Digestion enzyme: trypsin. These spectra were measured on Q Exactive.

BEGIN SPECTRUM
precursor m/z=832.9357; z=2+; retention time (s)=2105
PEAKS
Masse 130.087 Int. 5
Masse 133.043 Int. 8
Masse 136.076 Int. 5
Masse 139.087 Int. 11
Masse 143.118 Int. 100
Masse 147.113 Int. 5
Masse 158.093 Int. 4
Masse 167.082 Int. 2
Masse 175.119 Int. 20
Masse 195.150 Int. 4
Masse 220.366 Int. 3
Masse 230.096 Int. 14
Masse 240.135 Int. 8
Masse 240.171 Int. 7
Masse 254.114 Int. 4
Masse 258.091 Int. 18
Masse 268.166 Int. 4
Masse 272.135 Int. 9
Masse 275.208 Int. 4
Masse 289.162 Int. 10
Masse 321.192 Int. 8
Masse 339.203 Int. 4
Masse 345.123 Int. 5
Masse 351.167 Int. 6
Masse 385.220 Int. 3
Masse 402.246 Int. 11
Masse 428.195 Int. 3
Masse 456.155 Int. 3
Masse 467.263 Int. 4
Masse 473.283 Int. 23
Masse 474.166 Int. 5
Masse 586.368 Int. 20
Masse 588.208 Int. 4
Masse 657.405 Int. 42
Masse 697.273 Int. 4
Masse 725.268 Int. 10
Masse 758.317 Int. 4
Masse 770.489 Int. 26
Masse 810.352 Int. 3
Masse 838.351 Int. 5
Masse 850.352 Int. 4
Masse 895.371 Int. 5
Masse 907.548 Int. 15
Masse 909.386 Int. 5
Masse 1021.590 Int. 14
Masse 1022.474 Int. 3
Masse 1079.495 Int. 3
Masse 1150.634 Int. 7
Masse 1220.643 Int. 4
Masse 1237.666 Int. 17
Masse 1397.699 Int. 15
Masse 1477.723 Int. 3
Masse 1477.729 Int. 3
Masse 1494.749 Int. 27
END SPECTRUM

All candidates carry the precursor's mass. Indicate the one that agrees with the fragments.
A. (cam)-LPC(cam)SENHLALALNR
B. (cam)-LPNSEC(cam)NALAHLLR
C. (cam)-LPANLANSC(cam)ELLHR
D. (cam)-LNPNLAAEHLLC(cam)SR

It is A, (cam)-LPC(cam)SENHLALALNR. Number of matched b and y ions: 18 for A, 6 for B, 5 for C and 2 for D.

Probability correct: 90%
Fragment assignments: 133.043: C(cam) immonium, 143.118: a1, 158.093: y1-NH3, 175.119: y1, 230.096: PC(cam)-CO internal, 240.171: a2, 258.091: PC(cam) internal, 268.166: b2, 272.135: y2-NH3, 289.162: y2, 345.123: PC(cam)S internal, 385.220: y3-NH3, 402.246: y3, 428.195: b3, 473.283: y4, 474.166: PC(cam)SE internal, 586.368: y5, 588.208: PC(cam)SEN internal, 657.405: y6, 725.268: PC(cam)SENH internal, 758.317: b6, 770.489: y7, 895.371: b7, 907.548: y8, 1021.590: y9, 1079.495: b9, 1150.634: y10, 1220.643: y11-NH3, 1237.666: y11, 1397.699: y12, 1477.723: y13-NH3, 1494.749: y13